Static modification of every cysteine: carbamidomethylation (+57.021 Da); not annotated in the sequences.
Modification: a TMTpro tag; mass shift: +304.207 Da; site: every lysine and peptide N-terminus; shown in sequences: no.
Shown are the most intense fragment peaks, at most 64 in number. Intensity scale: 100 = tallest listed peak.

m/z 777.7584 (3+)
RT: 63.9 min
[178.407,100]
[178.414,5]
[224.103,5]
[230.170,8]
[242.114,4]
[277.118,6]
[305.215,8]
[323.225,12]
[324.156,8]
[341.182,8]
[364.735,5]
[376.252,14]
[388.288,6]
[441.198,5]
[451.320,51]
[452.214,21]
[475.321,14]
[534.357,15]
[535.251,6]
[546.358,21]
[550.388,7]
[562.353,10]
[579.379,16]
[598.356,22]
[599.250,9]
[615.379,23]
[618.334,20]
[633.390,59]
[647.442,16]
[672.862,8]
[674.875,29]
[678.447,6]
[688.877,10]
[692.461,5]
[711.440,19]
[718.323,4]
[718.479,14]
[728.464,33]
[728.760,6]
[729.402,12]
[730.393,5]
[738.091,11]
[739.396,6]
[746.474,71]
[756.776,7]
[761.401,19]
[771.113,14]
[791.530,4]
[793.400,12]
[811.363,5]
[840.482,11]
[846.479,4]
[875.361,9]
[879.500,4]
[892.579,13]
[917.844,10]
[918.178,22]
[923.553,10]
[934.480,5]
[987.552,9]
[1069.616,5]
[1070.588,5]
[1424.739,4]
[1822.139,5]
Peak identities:
whole tag	305.215
PPE internal	324.156
b1	376.252
y1	451.320
PPEQ internal	452.214
b2	475.321
y2-CH4SO	534.357
b3	546.358
y2	598.356
PPEQM(ox) internal	599.250
b4-H2O	615.379
b4	633.390
y3-CH4SO	647.442
y3	711.440
a5	718.479
b5-H2O	728.464
b5	746.474
y10-CH4SO++	761.401
y10++	793.400
y4	840.482
y5-CH4SO	923.553
y5	987.552
b8	1069.616
y6-CH4SO	1070.588
y9-CH4SO	1424.739
Proposed sequence: AVASLPPEQM(ox)FELM(ox)K, secure
Mods: oxidation on M10 and oxidation on M14
Theoretical neutral mass: 2330.2511 Da
Error: +1.0 ppm
Measured neutral mass: 2330.253 Da

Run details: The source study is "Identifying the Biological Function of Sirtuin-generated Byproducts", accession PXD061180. Species of origin: Homo sapiens. The digestion used trypsin. For these measurements the instrument was Orbitrap Fusion Lumos and fragmentation was done by HCD.